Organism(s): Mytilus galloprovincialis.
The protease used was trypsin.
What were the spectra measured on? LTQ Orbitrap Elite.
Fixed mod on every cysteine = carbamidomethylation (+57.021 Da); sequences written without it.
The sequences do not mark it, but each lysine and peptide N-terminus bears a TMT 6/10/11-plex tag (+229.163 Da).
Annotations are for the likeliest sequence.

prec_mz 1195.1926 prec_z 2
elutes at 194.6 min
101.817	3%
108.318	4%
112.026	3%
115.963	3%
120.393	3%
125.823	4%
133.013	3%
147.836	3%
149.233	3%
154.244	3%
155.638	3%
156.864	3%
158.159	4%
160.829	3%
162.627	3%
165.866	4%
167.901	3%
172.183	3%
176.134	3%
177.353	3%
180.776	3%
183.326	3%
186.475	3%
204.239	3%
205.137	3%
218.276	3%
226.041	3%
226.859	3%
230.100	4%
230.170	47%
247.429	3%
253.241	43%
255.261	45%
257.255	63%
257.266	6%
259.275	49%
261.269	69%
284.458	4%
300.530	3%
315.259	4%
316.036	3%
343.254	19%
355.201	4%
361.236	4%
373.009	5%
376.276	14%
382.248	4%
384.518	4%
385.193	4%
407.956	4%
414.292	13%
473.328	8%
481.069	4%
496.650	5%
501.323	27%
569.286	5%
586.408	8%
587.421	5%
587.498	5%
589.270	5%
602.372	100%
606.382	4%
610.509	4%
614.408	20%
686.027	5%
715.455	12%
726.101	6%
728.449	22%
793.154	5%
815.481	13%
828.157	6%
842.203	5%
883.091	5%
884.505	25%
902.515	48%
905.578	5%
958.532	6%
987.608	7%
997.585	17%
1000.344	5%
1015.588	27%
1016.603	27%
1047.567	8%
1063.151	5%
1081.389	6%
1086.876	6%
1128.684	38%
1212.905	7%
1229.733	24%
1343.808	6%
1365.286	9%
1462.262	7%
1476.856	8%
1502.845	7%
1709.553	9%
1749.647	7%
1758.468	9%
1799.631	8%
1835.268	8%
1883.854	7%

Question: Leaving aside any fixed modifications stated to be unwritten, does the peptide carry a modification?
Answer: No, nothing to report.

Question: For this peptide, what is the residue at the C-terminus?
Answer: Lysine, written K.

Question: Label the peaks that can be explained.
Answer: y1 376.276 | y3 602.372 | y4 715.455 | y7 1047.567 | b1 343.254 | b2 414.292 | b3 501.323 | b4 614.408 | b5 728.449 | b6 815.481 | b7 902.515 | b9 1128.684 | b10 1229.733 | b12 1502.845 | b7-18 884.505 | b8-18 997.585 | a1 315.259 | a3 473.328 | whole tag 230.170

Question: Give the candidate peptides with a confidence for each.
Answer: LASLNSSLITLCTAIPEK
How sure: 99%

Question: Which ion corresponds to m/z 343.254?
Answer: The identity of the m/z 343.254 peak is b1: the first residue (L), charge 1+.